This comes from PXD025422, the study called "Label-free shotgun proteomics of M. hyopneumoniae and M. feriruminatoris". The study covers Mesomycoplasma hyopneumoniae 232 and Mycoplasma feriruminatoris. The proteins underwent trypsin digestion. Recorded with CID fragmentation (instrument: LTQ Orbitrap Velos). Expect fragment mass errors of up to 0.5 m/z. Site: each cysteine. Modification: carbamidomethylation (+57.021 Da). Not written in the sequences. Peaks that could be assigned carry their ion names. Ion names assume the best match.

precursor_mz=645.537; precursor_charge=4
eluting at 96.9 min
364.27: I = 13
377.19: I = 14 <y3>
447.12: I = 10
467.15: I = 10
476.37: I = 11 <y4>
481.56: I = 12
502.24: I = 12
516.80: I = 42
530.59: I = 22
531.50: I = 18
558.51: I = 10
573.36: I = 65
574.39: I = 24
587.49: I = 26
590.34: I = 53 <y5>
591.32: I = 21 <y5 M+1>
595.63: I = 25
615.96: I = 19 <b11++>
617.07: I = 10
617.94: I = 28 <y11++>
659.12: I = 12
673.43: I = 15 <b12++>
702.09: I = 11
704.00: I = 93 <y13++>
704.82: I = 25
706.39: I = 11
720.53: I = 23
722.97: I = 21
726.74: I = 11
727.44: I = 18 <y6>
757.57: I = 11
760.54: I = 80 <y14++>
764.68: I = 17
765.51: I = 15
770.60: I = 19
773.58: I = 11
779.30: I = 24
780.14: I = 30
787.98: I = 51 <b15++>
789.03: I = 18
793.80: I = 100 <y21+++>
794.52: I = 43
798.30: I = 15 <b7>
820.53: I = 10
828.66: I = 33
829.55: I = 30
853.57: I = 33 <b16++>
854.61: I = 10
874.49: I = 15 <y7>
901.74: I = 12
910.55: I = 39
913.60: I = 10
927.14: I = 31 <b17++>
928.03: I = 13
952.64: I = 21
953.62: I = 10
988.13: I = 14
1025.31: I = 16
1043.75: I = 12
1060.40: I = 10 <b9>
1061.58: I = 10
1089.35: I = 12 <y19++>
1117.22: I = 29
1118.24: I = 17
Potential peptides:
1. SLSDEDLYVIGDSAAMFHNVTEK plus a calcium ion in place of two protons (+37.947 Da), site not determined (0.90)
Species: Mesomycoplasma hyopneumoniae; Neutral mass: 2578.119 Da